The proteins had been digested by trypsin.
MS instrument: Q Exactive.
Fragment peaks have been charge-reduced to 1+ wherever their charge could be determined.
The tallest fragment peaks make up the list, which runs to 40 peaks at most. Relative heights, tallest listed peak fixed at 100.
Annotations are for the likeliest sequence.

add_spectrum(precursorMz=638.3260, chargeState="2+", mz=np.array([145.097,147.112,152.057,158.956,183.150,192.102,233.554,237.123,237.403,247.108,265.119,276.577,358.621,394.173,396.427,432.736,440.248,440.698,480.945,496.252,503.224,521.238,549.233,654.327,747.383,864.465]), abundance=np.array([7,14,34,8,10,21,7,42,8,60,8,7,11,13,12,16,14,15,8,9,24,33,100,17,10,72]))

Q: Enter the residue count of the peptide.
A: 11 amino acid residues.

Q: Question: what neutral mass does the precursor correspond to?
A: Take the m/z, subtract 1.00728, multiply what remains by 2, and you get 1274.637 Da.

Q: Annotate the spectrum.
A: 147.112 (y1+), 496.252 (y4+), 654.327 (y6+), 864.465 (y8+), 432.736 (y8++), 265.119 (b2+), 247.108 (b2-H2O+), 394.173 (b3-H2O+), 237.123 (a2+), 440.248 (int(PLSAA))

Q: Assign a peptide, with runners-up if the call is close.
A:
1. YTFPLSAAMFK (secure)

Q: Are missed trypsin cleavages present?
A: Count: 0.

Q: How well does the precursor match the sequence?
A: Calc. m/z 638.3257, error +0.4 ppm.

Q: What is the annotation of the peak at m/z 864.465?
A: The m/z 864.465 peak is y8+, meaning the last 8 residues (PLSAAMFK), charge 1+.

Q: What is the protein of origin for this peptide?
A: Ryanodine receptor (unc-68, A0A2C9C3E8), residues 1696 to 1706 (not unique: other genes encoding it, 1).